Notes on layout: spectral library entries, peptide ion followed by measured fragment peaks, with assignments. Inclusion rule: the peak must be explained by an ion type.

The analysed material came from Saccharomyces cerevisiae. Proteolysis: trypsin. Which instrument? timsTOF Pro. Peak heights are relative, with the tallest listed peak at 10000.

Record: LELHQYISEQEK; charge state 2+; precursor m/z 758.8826
215.1377;116 (a2)
276.1515;267 (y2)
493.2760;611 (b4)
581.2744;574 (y9++)
620.2867;213 (y5)
629.3015;167 (y10-NH3++)
637.8268;258 (y10++)
702.3422;300 (y11++)
733.3683;120 (y6)
897.4720;340 (b7)
1516.7549;10000 (precursor)
Chance of being right: 99%